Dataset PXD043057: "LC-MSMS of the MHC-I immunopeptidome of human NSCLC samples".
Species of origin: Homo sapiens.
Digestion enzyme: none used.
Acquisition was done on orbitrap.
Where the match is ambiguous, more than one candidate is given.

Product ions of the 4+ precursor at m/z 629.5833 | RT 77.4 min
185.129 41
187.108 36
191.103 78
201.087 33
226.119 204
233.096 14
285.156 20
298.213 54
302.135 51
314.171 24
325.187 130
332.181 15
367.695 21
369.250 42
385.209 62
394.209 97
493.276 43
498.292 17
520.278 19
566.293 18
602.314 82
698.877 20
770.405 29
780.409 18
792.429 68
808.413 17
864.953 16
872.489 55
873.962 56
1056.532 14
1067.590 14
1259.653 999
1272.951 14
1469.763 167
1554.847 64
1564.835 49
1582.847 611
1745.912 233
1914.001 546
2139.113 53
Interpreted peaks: 187.108 -> b2; 191.103 -> y2; 226.119 -> int(PQ); 302.135 -> b3; 325.187 -> int(PQV); 394.209 -> int(PAPQ); 493.276 -> int(PAPQV); 602.314 -> y6; 770.405 -> y8; 864.953 -> b15-17^2+; 1469.763 -> b13; 1554.847 -> a14; 1564.835 -> b14-18; 1582.847 -> b14; 1745.912 -> b15; 1914.001 -> b17; 2139.113 -> b19
Plausible peptides:
1. SVDYGKKSKLEFSIYPAPQVSTA - good, 90%
Chemical formula: C115H179N27O36 | Calculated monoisotopic mass: 2514.3006 Da | Order not shown by the fragments: S1-V2, Y4-S13, P16-A17, P18-Q19, V20-S21, T22-A23